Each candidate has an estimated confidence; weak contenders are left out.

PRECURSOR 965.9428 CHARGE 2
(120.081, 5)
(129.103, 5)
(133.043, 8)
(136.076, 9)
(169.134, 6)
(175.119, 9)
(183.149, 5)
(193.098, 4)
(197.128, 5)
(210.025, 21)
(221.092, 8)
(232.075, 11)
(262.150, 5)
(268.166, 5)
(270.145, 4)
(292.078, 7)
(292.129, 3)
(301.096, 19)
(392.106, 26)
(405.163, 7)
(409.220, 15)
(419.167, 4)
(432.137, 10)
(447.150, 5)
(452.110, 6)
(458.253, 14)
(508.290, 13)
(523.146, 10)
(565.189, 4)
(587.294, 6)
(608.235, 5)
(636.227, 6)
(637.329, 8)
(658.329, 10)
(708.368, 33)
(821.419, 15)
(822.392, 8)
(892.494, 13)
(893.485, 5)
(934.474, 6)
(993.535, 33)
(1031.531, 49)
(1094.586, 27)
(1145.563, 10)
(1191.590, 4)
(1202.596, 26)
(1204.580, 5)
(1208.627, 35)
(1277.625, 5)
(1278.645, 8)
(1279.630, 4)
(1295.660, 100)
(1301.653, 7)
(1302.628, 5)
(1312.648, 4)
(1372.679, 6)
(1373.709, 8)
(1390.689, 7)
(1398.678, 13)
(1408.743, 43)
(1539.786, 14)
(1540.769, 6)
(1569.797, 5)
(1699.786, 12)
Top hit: unassigned
Neutral mass: 1929.871 Da

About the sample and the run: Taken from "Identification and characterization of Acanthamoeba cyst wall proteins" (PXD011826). The sample originates from Acanthamoeba castellanii str. Neff. Sample conditions: strain: Neff; material: purified mature cyst walls. The peptides come from proteins digested with trypsin.